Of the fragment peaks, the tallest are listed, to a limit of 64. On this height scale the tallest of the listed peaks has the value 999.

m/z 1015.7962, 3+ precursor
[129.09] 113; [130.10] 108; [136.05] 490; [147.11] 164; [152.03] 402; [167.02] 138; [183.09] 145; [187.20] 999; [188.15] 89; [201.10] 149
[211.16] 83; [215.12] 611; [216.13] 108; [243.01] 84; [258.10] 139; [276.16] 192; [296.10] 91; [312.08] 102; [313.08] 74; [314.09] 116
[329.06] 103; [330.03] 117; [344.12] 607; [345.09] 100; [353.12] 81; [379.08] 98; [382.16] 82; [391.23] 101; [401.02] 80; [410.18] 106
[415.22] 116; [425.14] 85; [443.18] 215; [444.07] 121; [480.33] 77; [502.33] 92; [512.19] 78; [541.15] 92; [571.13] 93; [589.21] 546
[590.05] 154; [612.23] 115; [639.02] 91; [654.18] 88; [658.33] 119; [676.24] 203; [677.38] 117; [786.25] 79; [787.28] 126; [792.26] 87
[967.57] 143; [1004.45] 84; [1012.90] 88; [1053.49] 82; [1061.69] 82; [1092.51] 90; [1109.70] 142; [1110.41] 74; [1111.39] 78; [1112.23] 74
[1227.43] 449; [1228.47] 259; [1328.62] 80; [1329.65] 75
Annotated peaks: -
Peptide call: no reliable match

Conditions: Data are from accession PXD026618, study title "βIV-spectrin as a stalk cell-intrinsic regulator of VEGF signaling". Organism(s): Mus musculus. Recorded for this sample: material: endothelial cells; extract: phosphopeptide enrichment, TiO2. Instrument of acquisition: Orbitrap Fusion Lumos. Expect fragment mass errors of up to 0.5 m/z.